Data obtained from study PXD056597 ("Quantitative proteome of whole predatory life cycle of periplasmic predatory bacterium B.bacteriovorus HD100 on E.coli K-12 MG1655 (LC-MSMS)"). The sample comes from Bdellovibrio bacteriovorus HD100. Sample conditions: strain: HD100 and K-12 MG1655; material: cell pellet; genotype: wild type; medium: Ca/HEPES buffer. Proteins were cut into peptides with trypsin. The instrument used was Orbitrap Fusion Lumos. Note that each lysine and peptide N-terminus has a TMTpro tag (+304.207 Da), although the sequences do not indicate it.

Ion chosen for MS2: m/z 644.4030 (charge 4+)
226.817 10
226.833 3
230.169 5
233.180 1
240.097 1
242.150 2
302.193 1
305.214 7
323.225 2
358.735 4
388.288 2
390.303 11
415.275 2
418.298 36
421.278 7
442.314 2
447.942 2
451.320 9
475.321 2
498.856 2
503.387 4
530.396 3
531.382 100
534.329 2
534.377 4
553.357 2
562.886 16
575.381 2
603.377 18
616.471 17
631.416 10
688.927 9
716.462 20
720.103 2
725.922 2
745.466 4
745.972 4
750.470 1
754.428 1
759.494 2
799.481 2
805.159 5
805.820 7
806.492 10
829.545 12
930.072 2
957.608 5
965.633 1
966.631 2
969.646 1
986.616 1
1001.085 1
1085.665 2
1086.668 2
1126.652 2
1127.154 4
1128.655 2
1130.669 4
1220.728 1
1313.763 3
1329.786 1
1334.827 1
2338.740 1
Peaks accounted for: 242.15 int. QL, 305.21 intact tag, 390.30 a(1), 418.30 b(1), 421.28 y(6)^3+, 442.31 y(2)^2+, 451.32 y(1), 475.32 b(2), 498.86 y(3)^2+, 534.38 y(4)^2+, 562.89 y(5)^2+, 575.38 a(3), 603.38 b(3), 631.42 y(6)^2+, 688.93 y(7)^2+, 716.46 b(4), 725.92 b(10)^2+, 745.47 y(8)^2+, 745.97 y(8)^2+ iso1, 754.43 b(11)^2+, 829.55 b(5), 930.07 y(11)^2+, 957.61 b(6), 986.62 y(12)^2+, 1085.67 b(7), 1086.67 b(7) iso1, 1313.76 b(9)
Suggested sequence: LGQLLQQLDHGALKK - near certain, 99%
Mods: only the fixed ones
Molecular formula: C98[13C]21H203N25[15N]6O30
Mass error: -0.4 ppm
Explained intensity: 48%
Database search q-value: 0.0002
From protein: Cation transport ATPase, E1-E2 family (Bd2609, Q6MK07)
Species: Bdellovibrio bacteriovorus
Observed mass: 2573.583 Da